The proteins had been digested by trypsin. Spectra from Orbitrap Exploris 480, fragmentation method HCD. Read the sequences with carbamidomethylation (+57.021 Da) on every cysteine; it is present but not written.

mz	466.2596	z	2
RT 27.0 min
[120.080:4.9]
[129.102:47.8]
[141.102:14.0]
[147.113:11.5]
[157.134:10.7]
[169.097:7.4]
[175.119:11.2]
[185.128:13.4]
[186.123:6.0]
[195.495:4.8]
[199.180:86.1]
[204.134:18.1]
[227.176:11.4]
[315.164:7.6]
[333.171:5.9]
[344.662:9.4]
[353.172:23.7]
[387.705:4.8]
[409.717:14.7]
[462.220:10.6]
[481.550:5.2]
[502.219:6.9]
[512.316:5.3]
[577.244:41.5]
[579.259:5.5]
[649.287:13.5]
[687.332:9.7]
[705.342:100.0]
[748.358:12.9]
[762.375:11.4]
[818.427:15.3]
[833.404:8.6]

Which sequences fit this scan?
LIKDEEGK, 99%

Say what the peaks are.
147.113 is y1 | 204.134 is y2 | 462.220 is y4 | 577.244 is y5 | 705.342 is y6 | 353.172 is y6(2+) | 818.427 is y7 | 409.717 is y7(2+) | 227.176 is b2 | 129.102 is y1-H2O | 186.123 is y2-H2O | 315.164 is y3-H2O | 687.332 is y6-H2O | 344.662 is y6-NH3(2+) | 199.180 is a2

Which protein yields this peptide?
cAMP-activated global transcriptional regulator CRP (crp, P0ACK0, Escherichia coli), residues 51 to 58.

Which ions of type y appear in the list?
y1, y2, y4, y5, y6 and y7.

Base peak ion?
The peak at m/z 705.342 comes from y6, that is, the last 6 residues (KDEEGK), charge 1+.